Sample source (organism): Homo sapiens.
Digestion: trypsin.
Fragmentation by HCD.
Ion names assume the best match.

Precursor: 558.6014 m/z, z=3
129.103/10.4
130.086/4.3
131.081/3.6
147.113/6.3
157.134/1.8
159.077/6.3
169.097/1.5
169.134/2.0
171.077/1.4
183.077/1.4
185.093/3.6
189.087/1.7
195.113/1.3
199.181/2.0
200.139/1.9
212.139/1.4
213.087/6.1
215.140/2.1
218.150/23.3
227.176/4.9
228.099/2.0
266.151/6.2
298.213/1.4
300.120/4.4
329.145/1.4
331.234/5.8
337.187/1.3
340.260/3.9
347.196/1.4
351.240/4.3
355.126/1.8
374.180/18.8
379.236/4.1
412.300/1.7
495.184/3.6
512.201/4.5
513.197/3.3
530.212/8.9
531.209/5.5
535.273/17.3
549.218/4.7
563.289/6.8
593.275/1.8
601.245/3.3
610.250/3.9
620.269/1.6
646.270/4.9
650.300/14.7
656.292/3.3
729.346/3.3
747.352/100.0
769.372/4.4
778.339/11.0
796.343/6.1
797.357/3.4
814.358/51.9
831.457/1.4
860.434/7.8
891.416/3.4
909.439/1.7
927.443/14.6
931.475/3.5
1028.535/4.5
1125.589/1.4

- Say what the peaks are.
  129.103  y1-H2O
130.086  y1-NH3
131.081  a2
147.113  y1
159.077  b2
169.097  PA internal
171.077  ST-H2O internal
185.093  DP-CO internal
189.087  ST internal
195.113  PP internal
200.139  y2-H2O
213.087  DP internal
218.150  y2
228.099  b3-H2O
266.151  PPA internal
300.120  SDP internal
329.145  b4-H2O
347.196  y3
374.180  y7²⁺
379.236  PPAL internal
530.212  PDSTE internal
531.209  b6-H2O
535.273  y5
549.218  b6
563.289  y11²⁺
601.245  PDSTEA internal
646.270  b7
650.300  y6
729.346  y7-H2O
747.352  y7
796.343  b9-H2O
814.358  b9
860.434  y8
909.439  b10-H2O
927.443  b10
931.475  y9
1028.535  y10
1125.589  y11

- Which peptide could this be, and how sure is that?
  ASSTSDPPALPDSTEAK - 0.99

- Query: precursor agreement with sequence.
  Error in ppm: +1.9 (calculated m/z 558.6003).

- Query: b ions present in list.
  b2, b6, b7, b9 and b10.